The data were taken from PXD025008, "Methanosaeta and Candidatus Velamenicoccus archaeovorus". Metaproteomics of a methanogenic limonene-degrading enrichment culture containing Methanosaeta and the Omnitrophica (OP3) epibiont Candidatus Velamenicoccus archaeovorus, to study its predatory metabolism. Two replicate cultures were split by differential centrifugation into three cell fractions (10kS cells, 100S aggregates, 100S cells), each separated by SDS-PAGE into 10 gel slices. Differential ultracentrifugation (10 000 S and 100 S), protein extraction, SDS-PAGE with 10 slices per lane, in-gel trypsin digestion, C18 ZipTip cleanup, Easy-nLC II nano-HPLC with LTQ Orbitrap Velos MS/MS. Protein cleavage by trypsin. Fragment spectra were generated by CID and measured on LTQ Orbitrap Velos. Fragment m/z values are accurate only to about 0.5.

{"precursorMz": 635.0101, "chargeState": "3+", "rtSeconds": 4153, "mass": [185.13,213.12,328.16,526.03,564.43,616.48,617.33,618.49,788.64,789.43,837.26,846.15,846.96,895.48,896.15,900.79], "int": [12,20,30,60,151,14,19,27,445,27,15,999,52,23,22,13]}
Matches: {"LVDPQDYLSVIKEEVR": 0.90}
Monoisotopic mass: 1902.0098 Da | Error: -0.7 ppm | Explained intensity: 91% | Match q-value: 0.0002 | Precursor neutral mass: 1902.008 Da | Residues whose order the peaks leave open: P4-D6, Y7-R16
What each peak is: 213.12 = b2, 328.16 = b3, 526.03 = y13^3+, 564.43 = y14^3+, 618.49 = y10^2+, 788.64 = y13^2+, 846.15 = y14^2+, 895.48 = y15^2+